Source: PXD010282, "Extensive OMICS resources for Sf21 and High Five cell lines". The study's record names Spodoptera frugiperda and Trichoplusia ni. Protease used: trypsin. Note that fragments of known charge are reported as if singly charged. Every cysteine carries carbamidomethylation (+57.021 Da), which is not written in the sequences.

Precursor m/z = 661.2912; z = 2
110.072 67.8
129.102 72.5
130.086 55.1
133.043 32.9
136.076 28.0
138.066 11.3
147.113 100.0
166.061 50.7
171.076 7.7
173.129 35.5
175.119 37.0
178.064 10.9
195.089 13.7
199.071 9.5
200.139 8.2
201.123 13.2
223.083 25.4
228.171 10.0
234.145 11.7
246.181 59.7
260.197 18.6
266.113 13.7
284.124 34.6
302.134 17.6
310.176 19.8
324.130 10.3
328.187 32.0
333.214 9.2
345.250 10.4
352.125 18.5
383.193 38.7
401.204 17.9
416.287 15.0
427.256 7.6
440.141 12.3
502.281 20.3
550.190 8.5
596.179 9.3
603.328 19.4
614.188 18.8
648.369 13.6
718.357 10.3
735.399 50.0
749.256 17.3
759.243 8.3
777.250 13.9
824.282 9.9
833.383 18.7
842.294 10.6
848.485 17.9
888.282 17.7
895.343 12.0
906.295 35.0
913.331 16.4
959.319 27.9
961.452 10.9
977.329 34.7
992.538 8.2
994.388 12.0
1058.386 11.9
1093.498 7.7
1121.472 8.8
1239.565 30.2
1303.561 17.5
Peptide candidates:
1) (+27.99)-HGEM(+15.99)DYEAVVK [0.85]
Modified residues: formylation on the N-terminus and oxidation on M4 | Precursor mass error: +1.7 ppm | Backbone bonds with an ion: 9 of 10 | Order taken from the database: M4-D5
Fragment matches: immonium H = 110.072, y1-H2O+ = 129.102, y1-NH3+ = 130.086, immonium Y = 136.076, a1+ = 138.066, y1+ = 147.113, b1+ = 166.061, a2+ = 195.089, b2+ = 223.083, y2-H2O+ = 228.171, y2+ = 246.181, a3+ = 324.130, y3+ = 345.250, b3+ = 352.125, y4+ = 416.287, b5-CH4SO+ = 550.190, b5-H2O+ = 596.179, b5+ = 614.188, a6+ = 749.256, b6-H2O+ = 759.243, b6+ = 777.250, b7-CH4SO+ = 842.294, b7-H2O+ = 888.282, b7+ = 906.295, b8-CH4SO+ = 913.331, b8-H2O+ = 959.319, b8+ = 977.329, b9-H2O+ = 1058.386